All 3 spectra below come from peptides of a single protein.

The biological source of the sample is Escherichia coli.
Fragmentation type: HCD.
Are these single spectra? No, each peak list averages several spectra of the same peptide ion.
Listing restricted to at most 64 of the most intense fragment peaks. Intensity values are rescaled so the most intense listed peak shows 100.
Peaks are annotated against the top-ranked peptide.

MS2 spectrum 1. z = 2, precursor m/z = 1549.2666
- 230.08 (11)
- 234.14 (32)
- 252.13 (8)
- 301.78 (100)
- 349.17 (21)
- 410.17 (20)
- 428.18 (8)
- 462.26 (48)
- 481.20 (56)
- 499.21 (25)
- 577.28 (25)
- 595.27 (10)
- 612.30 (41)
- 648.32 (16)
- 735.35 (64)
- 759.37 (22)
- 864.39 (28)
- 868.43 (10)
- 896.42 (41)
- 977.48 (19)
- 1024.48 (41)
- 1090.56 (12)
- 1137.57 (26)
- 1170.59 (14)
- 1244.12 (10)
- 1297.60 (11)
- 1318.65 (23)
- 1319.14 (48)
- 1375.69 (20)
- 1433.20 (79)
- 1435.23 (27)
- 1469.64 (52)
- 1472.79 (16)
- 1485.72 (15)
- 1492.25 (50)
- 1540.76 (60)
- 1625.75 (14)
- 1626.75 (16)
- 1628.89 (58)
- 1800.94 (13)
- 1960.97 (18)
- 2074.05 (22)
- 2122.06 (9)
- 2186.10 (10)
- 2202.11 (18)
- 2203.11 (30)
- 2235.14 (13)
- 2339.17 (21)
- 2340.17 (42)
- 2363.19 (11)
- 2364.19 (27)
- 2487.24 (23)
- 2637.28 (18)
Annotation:
- 234.14: y2+ +SK
- 349.17: y3+ +D
- 462.26: y4+ +I
- 577.28: y5+ +D
- 648.32: y6+ +A
- 735.35: y7+ +S
- 864.39: y8+ +E
- 977.48: y9+ +L
- 1090.56: y10+ +L
- 1472.79: y14+
- 1628.89: y15+ +R
- 1800.94: y17+ +GD
- 1960.97: y18+ +C(+57.02)
- 2074.05: y19+ +L
- 2202.11: y20+ +Q
- 2339.17: y21+ +H
- 230.08: b2+ +DN
- 428.18: b4+ +PT
- 499.21: b5+ +A
- 612.30: b6+ +L
- 759.37: b7+ +F
- 896.42: b8+ +H
- 1024.48: b9+ +Q
- 1137.57: b10+ +L
- 1297.60: b11+ +C(+57.02)
- 1469.64: b13+ +GD
- 1625.75: b14+ +R
- 2363.19: b21+
- 1318.65: b24++ +SAD
- 410.17: b4-H2O+
- 481.20: b5-H2O+
- 595.27: b6-NH3+
- 868.43: a8+
- 1540.76: precursor-NH3++
- 1319.14: b24++ isotope
- 1626.75: b14+ isotope
- 2203.11: y20+ isotope
- 2340.17: y21+ isotope
- 2364.19: b21+ isotope
Proposed peptides:
- DNPTALFHQLC(+57.02)GDRPATLLLESADIDSK (0.99)

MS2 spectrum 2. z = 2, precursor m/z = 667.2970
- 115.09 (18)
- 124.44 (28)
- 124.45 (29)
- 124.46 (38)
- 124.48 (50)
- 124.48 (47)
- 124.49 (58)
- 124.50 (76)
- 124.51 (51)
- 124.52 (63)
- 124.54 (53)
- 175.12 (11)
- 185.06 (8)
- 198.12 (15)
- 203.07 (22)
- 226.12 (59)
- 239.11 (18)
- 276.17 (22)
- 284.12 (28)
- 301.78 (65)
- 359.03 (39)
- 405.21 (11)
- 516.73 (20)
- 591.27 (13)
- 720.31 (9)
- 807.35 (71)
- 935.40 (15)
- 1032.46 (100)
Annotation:
- 175.12: y1+ +R
- 276.17: y2+ +T
- 405.21: y3+ +E
- 591.27: y5+ +AD
- 720.31: y6+ +E
- 807.35: y7+ +S
- 935.40: y8+ +Q
- 1032.46: y9+ +P
- 516.73: y9++
- 203.07: b2+ +DS
- 185.06: b2-H2O+
- 284.12: b3-H2O+
Proposed peptides:
- DSVPQSEADETR (0.99)

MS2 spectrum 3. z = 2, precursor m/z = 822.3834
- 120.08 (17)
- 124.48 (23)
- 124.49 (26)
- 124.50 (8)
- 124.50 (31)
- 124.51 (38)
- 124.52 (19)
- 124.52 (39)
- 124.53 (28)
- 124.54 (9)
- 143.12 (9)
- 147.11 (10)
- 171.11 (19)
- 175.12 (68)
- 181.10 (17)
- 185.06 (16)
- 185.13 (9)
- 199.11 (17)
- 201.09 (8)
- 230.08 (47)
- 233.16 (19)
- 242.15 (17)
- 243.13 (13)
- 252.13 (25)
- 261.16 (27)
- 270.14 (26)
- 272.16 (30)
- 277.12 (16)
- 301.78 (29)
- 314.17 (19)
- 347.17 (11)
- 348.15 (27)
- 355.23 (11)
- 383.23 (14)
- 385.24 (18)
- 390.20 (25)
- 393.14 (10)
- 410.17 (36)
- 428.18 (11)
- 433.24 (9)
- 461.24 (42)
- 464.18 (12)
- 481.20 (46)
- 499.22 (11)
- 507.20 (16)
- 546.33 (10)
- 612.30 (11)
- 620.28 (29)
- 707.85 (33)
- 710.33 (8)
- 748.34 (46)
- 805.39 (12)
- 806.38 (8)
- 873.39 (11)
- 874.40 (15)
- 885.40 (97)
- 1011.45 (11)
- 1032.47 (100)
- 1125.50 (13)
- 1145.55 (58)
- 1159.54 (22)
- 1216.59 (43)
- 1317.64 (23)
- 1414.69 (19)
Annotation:
- 175.12: y1+ +R
- 347.17: y3+ +GD
- 507.20: y4+ +C(+57.02)
- 620.28: y5+ +L
- 748.34: y6+ +Q
- 885.40: y7+ +H
- 1032.47: y8+ +F
- 1145.55: y9+ +L
- 1216.59: y10+ +A
- 1317.64: y11+ +T
- 1414.69: y12+ +P
- 707.85: y12++
- 230.08: b2+ +DN
- 428.18: b4+ +PT
- 499.22: b5+ +A
- 612.30: b6+ +L
- 410.17: b4-H2O+
- 481.20: b5-H2O+
- 171.11: int PT-CO
- 181.10: int PT-H2O
- 185.13: int AL
- 199.11: int PT
- 233.16: int LF-CO
- 242.15: int QL
- 252.13: int PTA-H2O
- 261.16: int LF
- 270.14: int PTA
- 383.23: int PTAL
- 433.24: int TALF
- 120.08: Imm-F
Proposed peptides:
- DNPTALFHQLC(+57.02)GDR (0.99)

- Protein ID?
  Anthranilate synthase component 1 (trpE, P00895).

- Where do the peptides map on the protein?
  DNPTALFHQLCGDR (19-32), DNPTALFHQLCGDRPATLLLESADIDSK (19-46), DSVPQSEADETR (489-500).

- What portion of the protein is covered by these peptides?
  8% of the sequence (40 out of 520 residues).